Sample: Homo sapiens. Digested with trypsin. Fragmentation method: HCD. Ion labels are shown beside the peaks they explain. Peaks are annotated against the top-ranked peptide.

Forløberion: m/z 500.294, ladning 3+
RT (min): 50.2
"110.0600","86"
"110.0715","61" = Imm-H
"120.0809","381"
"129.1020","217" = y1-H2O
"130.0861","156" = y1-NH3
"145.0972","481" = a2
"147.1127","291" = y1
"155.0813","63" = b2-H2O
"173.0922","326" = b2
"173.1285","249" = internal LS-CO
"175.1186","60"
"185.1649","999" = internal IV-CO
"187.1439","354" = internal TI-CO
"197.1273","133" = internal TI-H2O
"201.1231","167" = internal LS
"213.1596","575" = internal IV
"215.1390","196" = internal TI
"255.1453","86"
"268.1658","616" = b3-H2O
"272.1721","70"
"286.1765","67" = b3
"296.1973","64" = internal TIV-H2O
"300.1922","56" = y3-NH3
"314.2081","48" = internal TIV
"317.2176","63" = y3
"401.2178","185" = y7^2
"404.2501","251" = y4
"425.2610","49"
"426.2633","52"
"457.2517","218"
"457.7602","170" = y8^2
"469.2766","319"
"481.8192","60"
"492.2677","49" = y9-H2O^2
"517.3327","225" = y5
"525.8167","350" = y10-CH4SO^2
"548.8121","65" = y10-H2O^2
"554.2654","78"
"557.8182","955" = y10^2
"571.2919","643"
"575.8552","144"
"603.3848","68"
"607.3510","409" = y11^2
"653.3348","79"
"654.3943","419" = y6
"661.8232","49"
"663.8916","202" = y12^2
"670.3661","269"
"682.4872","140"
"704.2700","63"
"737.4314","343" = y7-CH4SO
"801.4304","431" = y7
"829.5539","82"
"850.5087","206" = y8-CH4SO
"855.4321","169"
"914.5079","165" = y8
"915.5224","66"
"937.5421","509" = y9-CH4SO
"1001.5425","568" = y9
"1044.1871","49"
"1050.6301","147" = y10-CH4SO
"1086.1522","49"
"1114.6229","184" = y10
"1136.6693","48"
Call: ATIVLSIM[Oxidation]HLSGIK (0.99)
Modified residues: oxidation on M8
Intensity explained: 77%
Bonds covered: 11 of 13
Protein: Protein FAM8A1 (FAM8A1, Q9UBU6)
Position in protein: 265-278
Protein's organism: Homo sapiens